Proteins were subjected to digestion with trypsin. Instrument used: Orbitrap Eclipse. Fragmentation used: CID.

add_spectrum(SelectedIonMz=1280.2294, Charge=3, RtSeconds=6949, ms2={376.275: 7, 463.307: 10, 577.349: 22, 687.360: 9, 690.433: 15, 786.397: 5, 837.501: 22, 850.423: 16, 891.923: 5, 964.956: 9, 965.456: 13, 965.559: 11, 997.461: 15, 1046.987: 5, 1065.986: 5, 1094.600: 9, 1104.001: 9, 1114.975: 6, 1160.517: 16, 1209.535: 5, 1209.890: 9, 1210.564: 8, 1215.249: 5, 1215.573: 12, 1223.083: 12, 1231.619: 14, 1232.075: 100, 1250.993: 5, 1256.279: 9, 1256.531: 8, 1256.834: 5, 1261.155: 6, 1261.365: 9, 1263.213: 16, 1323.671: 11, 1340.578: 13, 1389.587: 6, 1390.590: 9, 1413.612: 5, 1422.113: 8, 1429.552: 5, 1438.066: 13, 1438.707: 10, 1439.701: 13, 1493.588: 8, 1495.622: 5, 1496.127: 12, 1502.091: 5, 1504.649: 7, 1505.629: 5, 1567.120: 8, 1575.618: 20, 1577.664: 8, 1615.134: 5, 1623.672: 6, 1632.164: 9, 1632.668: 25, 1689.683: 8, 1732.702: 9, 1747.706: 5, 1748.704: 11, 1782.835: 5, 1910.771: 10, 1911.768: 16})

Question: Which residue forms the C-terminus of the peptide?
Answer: Lysine (K)

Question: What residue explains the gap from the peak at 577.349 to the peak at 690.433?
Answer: That is a gap of 113.084, so it matches leucine or isoleucine (L/I) (residue mass 113.084).

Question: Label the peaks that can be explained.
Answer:
mz,ion
376.275,y1 +K(+229.16)
463.307,y2 +S
577.349,y3 +N
690.433,y4 +L
837.501,y5 +F
965.559,y6 +Q
1094.600,y7 +E
1323.671,y9 +DN
1438.707,y10 +D
964.956,y14(2+)
1104.001,y16(2+) +DY
687.360,b4
850.423,b5 +Y
997.461,b6 +M(+15.99)
1160.517,b7 +Y
1389.587,b9 +ND
1632.668,b11 +NE
1747.706,b12 +D
1910.771,b13 +Y
1732.702,y26-NH3(2+)
1210.564,b8-CH4SO
965.456,y14(2+) isotope
1390.590,b9 isotope
1439.701,y10 isotope
1748.704,b12 isotope
1911.768,b13 isotope

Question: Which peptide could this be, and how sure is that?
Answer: (+229.16)-QNTNYM(+15.99)YNDNEDYFDDLDDNEQFLNSK(+229.16)
Estimated probability: 99%
Also possible: none close

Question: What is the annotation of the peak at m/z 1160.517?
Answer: The ion b7 accounts for m/z 1160.517: the first 7 residues (QNTNYMY), charge 1+.